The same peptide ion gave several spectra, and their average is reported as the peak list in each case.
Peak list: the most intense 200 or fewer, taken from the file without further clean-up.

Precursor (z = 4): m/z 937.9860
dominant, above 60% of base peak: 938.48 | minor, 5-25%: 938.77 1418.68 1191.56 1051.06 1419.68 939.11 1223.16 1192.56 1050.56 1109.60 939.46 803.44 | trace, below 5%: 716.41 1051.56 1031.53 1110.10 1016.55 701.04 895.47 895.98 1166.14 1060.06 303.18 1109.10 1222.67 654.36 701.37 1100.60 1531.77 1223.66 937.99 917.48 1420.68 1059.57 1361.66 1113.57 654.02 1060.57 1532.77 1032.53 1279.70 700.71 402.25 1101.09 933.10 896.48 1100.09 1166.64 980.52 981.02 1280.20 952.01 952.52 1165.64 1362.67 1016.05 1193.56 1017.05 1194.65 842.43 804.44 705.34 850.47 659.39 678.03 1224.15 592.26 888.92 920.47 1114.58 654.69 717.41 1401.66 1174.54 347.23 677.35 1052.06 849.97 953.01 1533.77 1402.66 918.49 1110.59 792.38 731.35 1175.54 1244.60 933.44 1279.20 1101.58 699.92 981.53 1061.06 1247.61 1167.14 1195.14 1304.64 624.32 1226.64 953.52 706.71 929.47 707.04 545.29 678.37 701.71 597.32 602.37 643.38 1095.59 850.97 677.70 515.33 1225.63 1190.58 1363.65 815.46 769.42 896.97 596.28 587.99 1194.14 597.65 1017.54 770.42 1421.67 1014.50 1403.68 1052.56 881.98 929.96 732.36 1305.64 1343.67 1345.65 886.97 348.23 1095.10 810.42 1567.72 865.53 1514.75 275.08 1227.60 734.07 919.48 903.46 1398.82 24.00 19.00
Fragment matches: y2 at 303.18 | y3 at 402.25 | y4 at 515.33 | y5 at 602.37 | y6 at 659.39 | y7 at 716.41 | y8 at 803.44 | y9 at 917.48 | y36³⁺ at 1226.64 | b8 at 865.53 | b12²⁺ at 643.38 | b13 at 1398.82 | b13²⁺ at 699.92 | b16²⁺ at 815.46 | b17²⁺ at 895.47 | b17³⁺ at 597.32 | b18²⁺ at 952.01 | b19²⁺ at 980.52 | b19³⁺ at 654.02 | b20²⁺ at 1016.05 | b20³⁺ at 677.70 | b21²⁺ at 1059.57 | b21³⁺ at 706.71 | b22²⁺ at 1109.10 | b23²⁺ at 1165.64 | b24²⁺ at 1194.14 | b25²⁺ at 1222.67 | b26²⁺ at 1279.20 | y10-H2O at 1014.50 | y11-H2O at 1174.54 | y14-H2O at 1401.66 | y15-H2O at 1514.75 | b21-H2O²⁺ at 1050.56 | b22-H2O²⁺ at 1100.09 | p⁴⁺ at 937.99 | b17³⁺ M+1 at 597.65 | b19³⁺ M+1 at 654.36 | b19³⁺ M+2 at 654.69 | b20³⁺ M+1 at 678.03 | b20³⁺ M+2 at 678.37 | b21³⁺ M+1 at 707.04 | y7 M+1 at 717.41 | y8 M+1 at 804.44 | b17²⁺ M+1 at 895.98 | b17²⁺ M+2 at 896.48 | b17²⁺ M+3 at 896.97 | y9 M+1 at 918.49 | y9 M+2 at 919.48 | b18²⁺ M+1 at 952.52 | b18²⁺ M+2 at 953.01 | b18²⁺ M+3 at 953.52 | b19²⁺ M+1 at 981.02 | b19²⁺ M+2 at 981.53 | b20²⁺ M+1 at 1016.55 | b20²⁺ M+2 at 1017.05 | b20²⁺ M+3 at 1017.54 | b21-H2O²⁺ M+1 at 1051.06 | b21-H2O²⁺ M+2 at 1051.56 | b21-H2O²⁺ M+3 at 1052.06 | b21²⁺ M+1 at 1060.06 | b21²⁺ M+2 at 1060.57 | b21²⁺ M+3 at 1061.06 | b22-H2O²⁺ M+1 at 1100.60 | b22-H2O²⁺ M+2 at 1101.09 | b22-H2O²⁺ M+3 at 1101.58 | b22²⁺ M+1 at 1109.60 | b22²⁺ M+2 at 1110.10 | b22²⁺ M+3 at 1110.59 | b23²⁺ M+1 at 1166.14 | b23²⁺ M+2 at 1166.64 | b23²⁺ M+3 at 1167.14 | y11-H2O M+1 at 1175.54 | b24²⁺ M+1 at 1194.65 | b24²⁺ M+2 at 1195.14 | b25²⁺ M+1 at 1223.16 | b25²⁺ M+2 at 1223.66 | b25²⁺ M+3 at 1224.15 | b26²⁺ M+1 at 1279.70 | b26²⁺ M+2 at 1280.20 | y14-H2O M+1 at 1402.66 | y14-H2O M+2 at 1403.68
Best match: ALKPLGREPHSVIGSSC(cam)IGASVIGGIC(cam)N(deam)NSGGSLVQR
Probability correct: 95%
Other possibilities: ALKPLGREPHSVIGSSC(cam)IGASVIGGIC(cam)NN(deam)SGGSLVQR [5%]
The site of the modification is ambiguous.
Molecular formula: C157H266N50O52S2 | Matched intensity: 43% | Cleavages seen: 23 of 36 | Protein: Quinone-dependent D-lactate dehydrogenase (dld, P06149) | Protein positions: 130-166 | Protein's organism: Escherichia coli

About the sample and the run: This sample is of Escherichia coli origin. Fragmentation type: HCD.